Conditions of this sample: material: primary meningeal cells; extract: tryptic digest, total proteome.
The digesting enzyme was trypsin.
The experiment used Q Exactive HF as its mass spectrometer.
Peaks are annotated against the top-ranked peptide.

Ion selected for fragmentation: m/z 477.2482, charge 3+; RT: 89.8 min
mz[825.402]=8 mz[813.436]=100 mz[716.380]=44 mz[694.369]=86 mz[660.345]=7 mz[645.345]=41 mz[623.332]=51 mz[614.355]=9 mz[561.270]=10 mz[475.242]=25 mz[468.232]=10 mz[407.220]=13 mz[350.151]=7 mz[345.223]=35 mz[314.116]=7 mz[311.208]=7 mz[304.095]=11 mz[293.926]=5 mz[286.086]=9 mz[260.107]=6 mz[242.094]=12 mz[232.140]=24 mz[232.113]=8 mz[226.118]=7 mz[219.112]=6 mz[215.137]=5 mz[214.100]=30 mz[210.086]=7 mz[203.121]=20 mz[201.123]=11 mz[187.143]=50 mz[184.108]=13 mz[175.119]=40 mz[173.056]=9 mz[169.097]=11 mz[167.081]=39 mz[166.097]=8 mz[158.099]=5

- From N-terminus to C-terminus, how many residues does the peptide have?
  13 amino acid residues.

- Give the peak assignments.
  813.436 = y7, 716.380 = y6, 645.345 = y5, 175.119 = y1, 475.242 = y3, 407.220 = y7^2, 304.095 = b3, 173.056 = b2, 286.086 = b3-H2O, 226.118 = int PAG

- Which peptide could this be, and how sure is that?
  GDMVTLPAGIYHR (confidence 99%)